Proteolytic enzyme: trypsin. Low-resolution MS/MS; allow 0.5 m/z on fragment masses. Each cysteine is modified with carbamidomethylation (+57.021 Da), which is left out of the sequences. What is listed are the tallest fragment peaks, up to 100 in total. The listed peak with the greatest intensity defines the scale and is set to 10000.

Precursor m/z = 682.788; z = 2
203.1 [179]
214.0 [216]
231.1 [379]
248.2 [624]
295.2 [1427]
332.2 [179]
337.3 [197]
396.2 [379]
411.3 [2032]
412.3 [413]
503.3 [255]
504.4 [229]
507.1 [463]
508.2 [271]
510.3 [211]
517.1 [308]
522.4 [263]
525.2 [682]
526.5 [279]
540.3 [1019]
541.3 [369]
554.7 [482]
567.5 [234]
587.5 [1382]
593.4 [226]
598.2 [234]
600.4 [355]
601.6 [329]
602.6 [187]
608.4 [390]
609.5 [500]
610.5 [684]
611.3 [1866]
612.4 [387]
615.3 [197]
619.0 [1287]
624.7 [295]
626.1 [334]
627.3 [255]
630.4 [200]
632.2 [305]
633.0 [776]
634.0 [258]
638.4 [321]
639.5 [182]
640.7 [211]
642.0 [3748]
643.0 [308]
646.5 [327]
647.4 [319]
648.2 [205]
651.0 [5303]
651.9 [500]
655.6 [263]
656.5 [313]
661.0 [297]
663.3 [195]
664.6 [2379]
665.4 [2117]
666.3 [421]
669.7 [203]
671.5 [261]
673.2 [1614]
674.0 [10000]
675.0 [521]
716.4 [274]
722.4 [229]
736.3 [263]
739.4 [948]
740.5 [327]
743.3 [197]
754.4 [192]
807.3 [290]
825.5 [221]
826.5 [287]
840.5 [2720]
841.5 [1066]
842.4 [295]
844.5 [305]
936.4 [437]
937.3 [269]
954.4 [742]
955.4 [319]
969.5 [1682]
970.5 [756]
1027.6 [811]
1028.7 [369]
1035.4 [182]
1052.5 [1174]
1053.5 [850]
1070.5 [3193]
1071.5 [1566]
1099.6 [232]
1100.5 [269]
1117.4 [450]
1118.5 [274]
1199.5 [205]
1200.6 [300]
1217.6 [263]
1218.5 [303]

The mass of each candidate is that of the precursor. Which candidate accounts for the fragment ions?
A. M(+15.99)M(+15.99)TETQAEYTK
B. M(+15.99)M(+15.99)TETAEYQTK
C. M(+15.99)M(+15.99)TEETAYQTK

A, namely M(+15.99)M(+15.99)TETQAEYTK.

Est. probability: 0.99
Ion assignments: 248.2 is y2; 295.2 is b2; 396.2 is b3; 411.3 is y3; 412.3 is y3 13C; 507.1 is b4-18; 525.2 is b4; 540.3 is y4; 541.3 is y4 13C; 598.2 is a5; 611.3 is y5; 612.4 is y5 13C; 626.1 is b5; 674.0 is prec-18^2+; 722.4 is y6-17; 736.3 is b6-18; 739.4 is y6; 740.5 is y6 13C; 754.4 is b6; 807.3 is b7-18; 825.5 is b7; 840.5 is y7; 841.5 is y7 13C; 936.4 is b8-18; 954.4 is b8; 955.4 is b8 13C; 969.5 is y8; 970.5 is y8 13C; 1052.5 is y9-18; 1070.5 is y9; 1071.5 is y9 13C; 1117.4 is b9; 1118.5 is b9 13C; 1199.5 is y10-18; 1217.6 is y10; 1218.5 is b10